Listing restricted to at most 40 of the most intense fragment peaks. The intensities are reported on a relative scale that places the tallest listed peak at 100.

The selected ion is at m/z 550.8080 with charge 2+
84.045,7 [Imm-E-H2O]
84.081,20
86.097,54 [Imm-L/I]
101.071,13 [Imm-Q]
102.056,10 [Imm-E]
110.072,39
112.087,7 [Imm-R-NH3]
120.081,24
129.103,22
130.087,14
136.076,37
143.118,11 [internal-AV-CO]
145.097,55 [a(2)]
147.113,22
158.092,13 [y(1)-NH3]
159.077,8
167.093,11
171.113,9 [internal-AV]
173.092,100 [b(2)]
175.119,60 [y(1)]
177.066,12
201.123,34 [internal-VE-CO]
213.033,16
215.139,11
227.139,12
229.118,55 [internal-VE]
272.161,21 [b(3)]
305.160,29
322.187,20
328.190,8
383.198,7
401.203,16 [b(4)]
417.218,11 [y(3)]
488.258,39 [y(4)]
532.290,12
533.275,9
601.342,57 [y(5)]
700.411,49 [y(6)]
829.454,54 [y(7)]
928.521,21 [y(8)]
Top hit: TAVEVIAQNR (prob. 99%)
PTMs: none; Elemental formula: C46H81N15O16; Precursor error: +2.6 ppm; Explained intensity: 67%; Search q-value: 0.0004; Taxon: Caenorhabditis elegans; Measured neutral mass: 1099.601 Da; Order not shown by the fragments: T1-A2, Q8-N9

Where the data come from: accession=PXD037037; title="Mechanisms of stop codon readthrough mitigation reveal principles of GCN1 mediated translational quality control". Species listed for the study: Caenorhabditis elegans and Homo sapiens. Worm lysates were used for GFP-Trap or UV-crosslinked biotinylated-probe mRNA pull-down. Bound proteins were digested on-bead with the iST kit (trypsin) and measured label-free on a Q Exactive HF. Proteins were digested with trypsin. Instrument = Q Exactive HF; fragmentation = HCD.